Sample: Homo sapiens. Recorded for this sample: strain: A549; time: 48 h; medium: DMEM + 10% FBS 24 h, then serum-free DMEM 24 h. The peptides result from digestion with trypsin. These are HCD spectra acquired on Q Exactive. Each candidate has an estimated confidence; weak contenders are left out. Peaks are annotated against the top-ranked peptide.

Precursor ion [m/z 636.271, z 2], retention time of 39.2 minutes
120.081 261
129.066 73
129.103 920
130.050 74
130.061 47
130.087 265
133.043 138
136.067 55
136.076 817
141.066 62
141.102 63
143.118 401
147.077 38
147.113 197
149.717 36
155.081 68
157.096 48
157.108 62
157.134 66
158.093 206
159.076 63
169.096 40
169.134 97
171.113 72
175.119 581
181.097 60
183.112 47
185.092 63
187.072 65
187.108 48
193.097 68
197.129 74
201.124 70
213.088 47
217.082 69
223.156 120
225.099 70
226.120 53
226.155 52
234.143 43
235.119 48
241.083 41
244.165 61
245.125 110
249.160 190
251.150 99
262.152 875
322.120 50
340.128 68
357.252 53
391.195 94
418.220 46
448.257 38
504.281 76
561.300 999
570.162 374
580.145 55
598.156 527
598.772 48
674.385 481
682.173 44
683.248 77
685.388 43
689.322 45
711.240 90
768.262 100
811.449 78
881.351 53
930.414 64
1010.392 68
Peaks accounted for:
* 175.119 = y1+
* 262.152 = y2+
* 391.195 = y3+
* 504.281 = y4+
* 561.300 = y5+
* 674.385 = y6+
* 811.449 = y7+
* 598.156 = b5+
* 711.240 = b6+
* 768.262 = b7+
* 881.351 = b8+
* 1010.392 = b9+
* 157.108 = y1-H2O+
* 158.093 = y1-NH3+
* 245.125 = y2-NH3+
* 580.145 = b5-H2O+
* 570.162 = a5+
* 683.248 = a6+
* 143.118 = int. LG-CO
* 171.113 = int. LG
* 217.082 = int. ES
* 223.156 = int. HL-CO
* 251.150 = int. HL
* 340.128 = int. SDH
Candidate: C[Pyro-carbamidomethyl]DSDHLGLESR (likely)
Observed mass: 1270.527 Da